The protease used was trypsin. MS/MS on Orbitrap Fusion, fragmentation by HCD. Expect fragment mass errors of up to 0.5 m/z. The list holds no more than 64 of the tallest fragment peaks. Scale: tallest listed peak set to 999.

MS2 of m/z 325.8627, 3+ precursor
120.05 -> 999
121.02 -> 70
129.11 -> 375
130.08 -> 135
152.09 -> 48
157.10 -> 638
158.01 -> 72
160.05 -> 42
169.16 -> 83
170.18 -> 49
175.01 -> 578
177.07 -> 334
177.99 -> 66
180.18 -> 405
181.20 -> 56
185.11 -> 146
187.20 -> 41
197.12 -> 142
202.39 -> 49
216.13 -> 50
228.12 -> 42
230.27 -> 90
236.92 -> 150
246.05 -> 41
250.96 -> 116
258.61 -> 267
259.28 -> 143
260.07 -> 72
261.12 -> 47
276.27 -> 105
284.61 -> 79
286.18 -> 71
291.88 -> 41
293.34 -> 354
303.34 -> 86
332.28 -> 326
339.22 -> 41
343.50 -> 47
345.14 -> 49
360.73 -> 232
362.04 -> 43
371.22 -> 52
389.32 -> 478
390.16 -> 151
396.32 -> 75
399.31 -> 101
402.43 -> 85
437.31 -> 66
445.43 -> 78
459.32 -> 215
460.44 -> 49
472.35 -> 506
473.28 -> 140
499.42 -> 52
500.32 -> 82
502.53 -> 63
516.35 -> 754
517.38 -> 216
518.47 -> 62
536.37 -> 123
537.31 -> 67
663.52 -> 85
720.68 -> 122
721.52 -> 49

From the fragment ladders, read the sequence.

At charge 3+, a precursor m/z of 325.8627 gives a neutral mass of 974.566 Da.

y-ion ladder, read starting at the C-terminus, from H2O plus a proton (19.018):
y1 175.01: +155.99 = R
y2 303.34: +128.33 = K/Q
y3 402.43: +99.09 = V
y4 459.32: +56.89 = G
y5 516.35: +57.03 = G
y6 663.52: +147.17 = F
From the last y ion to the whole peptide (MH+): 312.05 = possibly R + R

Putting the steps together: [gap 312.05]FGGV(K/Q)R. This is not a full sequence.

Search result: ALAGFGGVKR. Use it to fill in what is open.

- ALAG: calculated 312.180, observed 312.05
Total: 974.566 Da calculated, 974.566 Da from the precursor.

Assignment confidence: near certain
Peak labels: 120.05 imm F, 157.10 a2 or y1-H2O, 175.01 y1, 185.11 b2, 228.12 a3, 230.27 y4^2+, 258.61 y5^2+, 286.18 y2-NH3, 303.34 y2, 332.28 y6^2+, 360.73 y7^2+, 396.32 y8^2+, 402.43 y3, 459.32 y4, 516.35 y5, 663.52 y6